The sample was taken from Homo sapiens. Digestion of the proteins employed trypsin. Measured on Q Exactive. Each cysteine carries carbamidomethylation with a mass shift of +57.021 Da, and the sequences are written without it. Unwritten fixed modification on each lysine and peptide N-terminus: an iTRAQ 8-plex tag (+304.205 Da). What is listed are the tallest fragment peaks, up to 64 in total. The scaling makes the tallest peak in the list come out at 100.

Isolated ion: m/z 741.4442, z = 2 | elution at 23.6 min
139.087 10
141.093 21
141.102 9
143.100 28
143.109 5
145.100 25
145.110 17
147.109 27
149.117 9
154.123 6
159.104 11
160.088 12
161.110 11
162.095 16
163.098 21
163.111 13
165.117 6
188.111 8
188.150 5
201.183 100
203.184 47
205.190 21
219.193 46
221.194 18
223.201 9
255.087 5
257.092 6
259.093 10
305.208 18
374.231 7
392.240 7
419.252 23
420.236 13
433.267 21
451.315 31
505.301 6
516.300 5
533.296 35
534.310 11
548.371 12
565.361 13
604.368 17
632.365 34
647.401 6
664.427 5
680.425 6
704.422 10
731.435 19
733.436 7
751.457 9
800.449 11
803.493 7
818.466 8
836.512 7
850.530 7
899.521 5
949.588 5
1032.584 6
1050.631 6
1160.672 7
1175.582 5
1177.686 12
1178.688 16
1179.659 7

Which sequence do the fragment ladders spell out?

The precursor appears at m/z 741.4442 with charge 2+; its neutral mass is 1480.874 Da.

y ladder from the C-terminus, baseline water + proton = 19.018:
y1 451.315: +432.297 = K(+304.21)
y2 565.361: +114.046 = N
y3 664.427: +99.066 = V
y4 751.457: +87.030 = S
y5 850.530: +99.073 = V
y6 949.588: +99.058 = V
MH+ exceeds the last y ion by 532.29, corresponding to possibly M + P, or N + N, after taking off the terminal +304.21

b-ion ladder, read starting at the N-terminus, from a single proton (1.007):
b1 419.252: +418.245 = N with the terminal +304.21
b2 533.296: +114.044 = N
b3 632.365: +99.069 = V
b4 731.435: +99.070 = V
b5 818.466: +87.031 = S
Spacing between the final b ion and MH+ minus water: 645.40 = a gap, not read here

NNVVSVNK is the matched peptide, and its calculated mass is 1480.882 Da.

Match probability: 99%
Assignments:
mz,ion
533.30,b2+
632.37,b3+
451.32,y1+
419.25,b1+
731.44,b4+
604.37,a3+
565.36,y2+
800.45,b5-H2O+
751.46,y4+
818.47,b5+
850.53,y5+
647.40,y3-NH3+
505.30,a2+
899.52,b6-H2O+
949.59,y6+
664.43,y3+